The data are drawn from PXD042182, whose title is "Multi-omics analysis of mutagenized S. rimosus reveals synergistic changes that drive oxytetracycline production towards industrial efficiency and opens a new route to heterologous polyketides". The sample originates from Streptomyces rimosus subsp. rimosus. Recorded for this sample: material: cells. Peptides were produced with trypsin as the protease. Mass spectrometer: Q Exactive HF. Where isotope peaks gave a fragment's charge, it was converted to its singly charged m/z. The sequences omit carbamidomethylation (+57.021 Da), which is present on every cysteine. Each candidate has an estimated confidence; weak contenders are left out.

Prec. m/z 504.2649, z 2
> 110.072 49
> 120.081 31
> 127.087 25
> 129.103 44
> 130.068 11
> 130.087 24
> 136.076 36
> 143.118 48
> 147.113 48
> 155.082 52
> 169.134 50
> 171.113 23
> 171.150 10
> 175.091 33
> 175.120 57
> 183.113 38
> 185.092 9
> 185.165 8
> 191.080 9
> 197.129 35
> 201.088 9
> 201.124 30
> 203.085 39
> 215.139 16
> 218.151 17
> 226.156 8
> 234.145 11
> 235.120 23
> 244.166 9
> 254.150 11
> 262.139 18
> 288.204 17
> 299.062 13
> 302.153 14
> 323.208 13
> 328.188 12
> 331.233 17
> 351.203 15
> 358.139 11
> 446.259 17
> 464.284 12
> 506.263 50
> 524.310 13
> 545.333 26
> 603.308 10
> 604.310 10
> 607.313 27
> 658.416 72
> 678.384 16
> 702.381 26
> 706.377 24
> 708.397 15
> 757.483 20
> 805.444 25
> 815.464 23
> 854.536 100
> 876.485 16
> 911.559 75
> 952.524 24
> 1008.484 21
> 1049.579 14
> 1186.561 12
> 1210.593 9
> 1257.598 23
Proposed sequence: MAVVTPFDK (99%)
Modifications: none
Calculated mass: 1006.5158 Da
Error: -0.5 ppm
Matched intensity: 24%
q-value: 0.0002
From protein: Ribosome-recycling factor (frr, A0ABY3YX93)
Order not fixed by the main ion series: P6-F7
Peak labels:
* 120.081 = imm. F
* 129.103 = y1-18
* 130.087 = y1-17
* 147.113 = y1
* 175.091 = a2
* 203.085 = b2
* 262.139 = y2
* 302.153 = b3
* 506.263 = y4
* 607.313 = y5
* 706.377 = y6
* 805.444 = y7
* 876.485 = y8